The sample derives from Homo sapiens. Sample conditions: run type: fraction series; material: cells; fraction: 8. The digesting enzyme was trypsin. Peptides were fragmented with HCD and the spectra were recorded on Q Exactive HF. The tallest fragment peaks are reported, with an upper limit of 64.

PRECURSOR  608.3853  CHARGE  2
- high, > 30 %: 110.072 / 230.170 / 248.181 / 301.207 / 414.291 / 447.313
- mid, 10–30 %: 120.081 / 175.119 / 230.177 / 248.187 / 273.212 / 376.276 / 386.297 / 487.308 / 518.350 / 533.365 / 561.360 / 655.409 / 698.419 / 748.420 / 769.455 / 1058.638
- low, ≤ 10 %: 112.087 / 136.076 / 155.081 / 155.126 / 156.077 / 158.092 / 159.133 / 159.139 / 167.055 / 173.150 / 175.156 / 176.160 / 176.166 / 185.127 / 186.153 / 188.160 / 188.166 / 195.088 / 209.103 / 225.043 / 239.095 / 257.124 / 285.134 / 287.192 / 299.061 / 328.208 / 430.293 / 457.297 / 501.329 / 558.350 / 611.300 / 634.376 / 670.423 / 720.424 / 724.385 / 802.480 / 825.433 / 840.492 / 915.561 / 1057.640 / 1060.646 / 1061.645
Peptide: (tmt)-ALFHAAK(tmt)
Chance of being right: 99%
Modifications: a TMT 6/10/11-plex tag on the N-terminus and a TMT 6/10/11-plex tag on K7
Chemical formula: C52[13C]8H96N12[15N]2O12
Precursor mass error: +1.6 ppm
Matched intensity: 63%
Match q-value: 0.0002
Source protein: Gamma-soluble NSF attachment protein (NAPG, Q99747)
Protein's organism: Homo sapiens
Stretches of unproven order: none
What each peak is: H immonium 110.072 | F immonium 120.081 | int(HA) 209.103 | whole tag 230.170 | a1 273.212 | int(FH) 285.134 | b1 301.207 | y4²⁺ 328.208 | y1 376.276 | a2 386.297 | b2 414.291 | y2 447.313 | y3 518.350 | a3 533.365 | b3 561.360 | y4 655.409 | a4 670.423 | b4 698.419 | b5 769.455 | y5 802.480 | b6 840.492 | y6 915.561